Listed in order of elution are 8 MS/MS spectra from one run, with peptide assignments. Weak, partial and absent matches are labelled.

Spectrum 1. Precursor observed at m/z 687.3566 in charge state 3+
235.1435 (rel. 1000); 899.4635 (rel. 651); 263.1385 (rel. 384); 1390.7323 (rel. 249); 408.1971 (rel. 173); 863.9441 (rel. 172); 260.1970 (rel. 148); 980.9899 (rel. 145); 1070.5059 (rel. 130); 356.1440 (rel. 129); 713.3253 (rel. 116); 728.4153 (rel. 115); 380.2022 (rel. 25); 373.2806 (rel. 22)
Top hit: VYAGAAHPHTAQQPQ(+0.98)ELKI (more likely than not, 80%)
Fragment annotation: y2 at 260.1970, y3 at 373.2806, y6 at 728.4153, y12 at 1390.7323, y16++ at 863.9441, y17++ at 899.4635, y18++ at 980.9899, b2 at 263.1385, a2 at 235.1435, PQ(+0.98)E internal at 356.1440

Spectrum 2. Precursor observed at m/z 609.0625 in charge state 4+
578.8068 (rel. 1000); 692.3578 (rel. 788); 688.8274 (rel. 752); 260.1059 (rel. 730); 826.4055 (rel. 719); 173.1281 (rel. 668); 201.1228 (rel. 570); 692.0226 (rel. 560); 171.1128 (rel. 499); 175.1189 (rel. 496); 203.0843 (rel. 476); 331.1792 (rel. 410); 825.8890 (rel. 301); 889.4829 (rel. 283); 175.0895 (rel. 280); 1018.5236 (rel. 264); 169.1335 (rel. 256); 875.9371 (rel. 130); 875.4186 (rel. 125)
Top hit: MAGVPVKVYTTTGASAYKTEAMR at M+1 (highly likely, 90%)
Fragment annotation: y1 at 175.1189, y15++ at 825.8890, y16++ at 875.4186, y19+++ at 692.0226, b2 at 203.0843, b3 at 260.1059, a2 at 175.0895, y19+++ M+1 at 692.3578

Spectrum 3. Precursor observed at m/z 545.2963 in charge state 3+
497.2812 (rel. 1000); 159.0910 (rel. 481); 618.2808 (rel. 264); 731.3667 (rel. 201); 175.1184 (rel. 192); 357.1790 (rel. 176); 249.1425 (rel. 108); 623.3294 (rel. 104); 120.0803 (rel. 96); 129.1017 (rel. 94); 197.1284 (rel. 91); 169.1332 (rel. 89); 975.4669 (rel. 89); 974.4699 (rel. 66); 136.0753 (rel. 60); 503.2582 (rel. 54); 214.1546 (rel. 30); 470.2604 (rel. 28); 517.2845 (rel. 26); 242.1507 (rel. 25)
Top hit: LQDLPEQAQIPGPAR at M+1 (highly likely, 85%)
Fragment annotation: y1 at 175.1184, y5 at 497.2812, y5++ at 249.1425, b2 at 242.1507, b3 at 357.1790, b4 at 470.2604, a2 at 214.1546

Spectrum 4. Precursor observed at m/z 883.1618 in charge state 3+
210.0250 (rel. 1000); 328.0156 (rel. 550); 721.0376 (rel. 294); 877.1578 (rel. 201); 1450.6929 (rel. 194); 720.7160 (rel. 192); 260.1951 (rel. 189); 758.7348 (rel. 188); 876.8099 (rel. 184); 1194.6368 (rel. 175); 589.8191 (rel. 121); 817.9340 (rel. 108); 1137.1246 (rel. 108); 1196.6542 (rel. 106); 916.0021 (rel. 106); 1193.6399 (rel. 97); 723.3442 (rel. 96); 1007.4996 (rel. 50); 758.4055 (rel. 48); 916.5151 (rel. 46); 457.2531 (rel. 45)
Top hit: RGKDESRPQQPIELPVTNNLILK at M+2 (about even, 55%)
Fragment annotation: y2 at 260.1951, b4 at 457.2531, b14++ at 817.9340, b16++ at 916.0021, b20++ at 1137.1246, b21++ at 1193.6399, p-NH3+++ at 876.8099

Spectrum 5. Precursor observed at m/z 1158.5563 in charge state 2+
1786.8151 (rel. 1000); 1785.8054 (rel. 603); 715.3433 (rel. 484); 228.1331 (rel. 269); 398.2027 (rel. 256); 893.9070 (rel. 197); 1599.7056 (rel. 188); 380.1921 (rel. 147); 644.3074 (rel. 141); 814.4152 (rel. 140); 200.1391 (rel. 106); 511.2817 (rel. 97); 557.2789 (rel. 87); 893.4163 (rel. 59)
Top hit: NLSTLPNDNADMTLVASGPNGGR at M+2 (more likely than not, 75%) / NLSTLPN(+0.98)DNADMTLVASGPNGGR at M+1 (less likely, 5%) / NLSTLPNDN(+0.98)ADMTLVASGPNGGR at M+1 (less likely, 5%)
Fragment annotation, assuming the first: y6 at 557.2789, y7 at 644.3074, y8 at 715.3433, y9 at 814.4152, y18 at 1785.8054, y18++ at 893.4163, b2 at 228.1331, b4-H2O at 398.2027, b5-H2O at 511.2817, a2 at 200.1391, y18 M+1 at 1786.8151

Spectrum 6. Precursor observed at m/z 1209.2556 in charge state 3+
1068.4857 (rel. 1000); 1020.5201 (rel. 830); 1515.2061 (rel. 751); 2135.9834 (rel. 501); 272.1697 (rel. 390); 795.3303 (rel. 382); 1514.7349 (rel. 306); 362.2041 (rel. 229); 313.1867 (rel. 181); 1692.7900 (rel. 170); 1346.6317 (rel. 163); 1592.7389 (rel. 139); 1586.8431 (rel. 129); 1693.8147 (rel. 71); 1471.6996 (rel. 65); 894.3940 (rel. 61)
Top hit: IQAQGVSSYTLEIVPNSEVKDQNMVVGTC(+57.02)DGGTK at M+1 (about even, 55%)
Fragment annotation: y4 at 362.2041, y8 at 795.3303, y9 at 894.3940, y20 at 2135.9834, y20++ at 1068.4857, y28++ at 1514.7349, y30++ at 1592.7389, b3 at 313.1867, b15 at 1586.8431

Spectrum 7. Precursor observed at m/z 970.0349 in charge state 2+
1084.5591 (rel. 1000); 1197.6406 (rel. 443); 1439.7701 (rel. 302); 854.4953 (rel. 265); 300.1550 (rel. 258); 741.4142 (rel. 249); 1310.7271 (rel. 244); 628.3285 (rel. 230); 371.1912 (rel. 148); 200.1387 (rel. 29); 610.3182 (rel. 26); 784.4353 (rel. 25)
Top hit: GELAKEILPVNIEDELR at M+1 (highly likely, 90%)
Fragment annotation: y9 at 1084.5591, y10 at 1197.6406, y11 at 1310.7271, y12 at 1439.7701, y13++ at 784.4353, b3 at 300.1550, b4 at 371.1912, b6 at 628.3285, b7 at 741.4142, b8 at 854.4953, b6-H2O at 610.3182, AK internal at 200.1387

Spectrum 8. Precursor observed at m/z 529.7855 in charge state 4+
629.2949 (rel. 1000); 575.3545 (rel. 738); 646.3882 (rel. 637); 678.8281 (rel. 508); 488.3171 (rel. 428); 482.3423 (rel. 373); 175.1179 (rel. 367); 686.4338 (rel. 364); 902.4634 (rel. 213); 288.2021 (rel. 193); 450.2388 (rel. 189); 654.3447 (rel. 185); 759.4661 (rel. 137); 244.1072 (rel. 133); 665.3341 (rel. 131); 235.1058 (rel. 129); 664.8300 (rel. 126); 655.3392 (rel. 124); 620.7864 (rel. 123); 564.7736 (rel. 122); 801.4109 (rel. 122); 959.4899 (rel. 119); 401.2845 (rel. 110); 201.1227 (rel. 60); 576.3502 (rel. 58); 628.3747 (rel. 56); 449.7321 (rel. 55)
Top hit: GWDKDRELQEVLASSLLR at M+1 (almost certain, 99%)
Fragment annotation: y1 at 175.1179, y2 at 288.2021, y3 at 401.2845, y4 at 488.3171, y5 at 575.3545, y6 at 646.3882, y7 at 759.4661, b2 at 244.1072, b9++ at 564.7736, b10++ at 629.2949, b11++ at 678.8281, y6-H2O at 628.3747, b10-NH3++ at 620.7864, SL internal at 201.1227

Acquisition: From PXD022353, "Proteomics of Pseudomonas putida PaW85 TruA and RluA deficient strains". The sample comes from Pseudomonas putida KT2440. Recorded for this sample: strain: PaW85 (KT2440 isogenic); material: whole cells; genotype: wild type; medium: M9 glucose + casamino acids; time: mid-log phase. enzyme=trypsin. The instrument used was LTQ Orbitrap XL.